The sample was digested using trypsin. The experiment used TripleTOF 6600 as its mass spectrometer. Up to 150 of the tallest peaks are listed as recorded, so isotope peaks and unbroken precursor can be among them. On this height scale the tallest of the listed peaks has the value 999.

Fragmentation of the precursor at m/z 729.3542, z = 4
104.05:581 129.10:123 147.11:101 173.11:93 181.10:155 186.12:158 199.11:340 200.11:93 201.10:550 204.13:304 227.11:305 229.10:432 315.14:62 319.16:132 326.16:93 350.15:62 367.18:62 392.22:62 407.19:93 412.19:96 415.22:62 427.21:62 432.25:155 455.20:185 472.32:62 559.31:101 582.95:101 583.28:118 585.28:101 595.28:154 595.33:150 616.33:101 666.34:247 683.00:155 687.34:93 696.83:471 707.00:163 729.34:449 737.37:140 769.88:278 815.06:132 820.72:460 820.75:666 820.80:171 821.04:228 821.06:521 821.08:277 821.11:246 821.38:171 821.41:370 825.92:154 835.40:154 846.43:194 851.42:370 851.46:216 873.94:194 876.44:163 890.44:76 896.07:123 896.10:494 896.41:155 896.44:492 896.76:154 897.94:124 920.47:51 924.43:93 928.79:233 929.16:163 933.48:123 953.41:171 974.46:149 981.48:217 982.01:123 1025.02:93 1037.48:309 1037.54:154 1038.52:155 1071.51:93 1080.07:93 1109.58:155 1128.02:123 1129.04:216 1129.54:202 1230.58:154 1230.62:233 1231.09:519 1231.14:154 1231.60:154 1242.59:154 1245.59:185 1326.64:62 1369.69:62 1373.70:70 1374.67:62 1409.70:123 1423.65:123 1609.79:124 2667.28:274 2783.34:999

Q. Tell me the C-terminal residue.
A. Lysine [K].

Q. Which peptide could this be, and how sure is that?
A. MPPEPGEQSPIHQIQHAWNAAYIDGK
Conf.: very high

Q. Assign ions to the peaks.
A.
* 104.05 = Imm-M
* 129.10 = y1-H2O
* 147.11 = y1
* 186.12 = y2-H2O
* 201.10 = a2
* 204.13 = y2
* 229.10 = b2
* 319.16 = y3
* 326.16 = b3
* 412.19 = int. PGEQ
* 415.22 = y4-NH3
* 432.25 = y4
* 455.20 = b4
* 595.33 = y5
* 666.34 = y6
* 687.34 = y12++
* 737.37 = y7
* 820.75 = y22+++
* 835.40 = b15++
* 851.42 = y8
* 876.44 = y15++
* 896.10 = y24+++
* 896.44 = y24+++ isotope
* 896.76 = y24+++ 2nd isotope
* 924.43 = y16-NH3++
* 953.41 = b9
* 981.48 = y17++
* 1025.02 = y18++
* 1037.48 = y9
* 1080.07 = y19-H2O++
* 1230.62 = y22++
* 1245.59 = y11
* 1373.70 = y12
* 2783.34 = y25

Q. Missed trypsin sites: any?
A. No missed cleavages.

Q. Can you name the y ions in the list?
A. y1, y2, y3, y4, y5, y6, y7, y8, y9, y11, y12, y15, y17, y18, y22, y24 and y25.

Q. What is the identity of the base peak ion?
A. Ion: y25. m/z: 2783.34. Corresponds to the last 25 residues (PPEPGEQSPIHQIQHAWNAAYIDGK), charge 1+.

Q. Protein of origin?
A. Transglutaminase-like domain-containing protein (T265_01200, A0A075AJ38), residues 264 to 289 (shared; other genes: 1).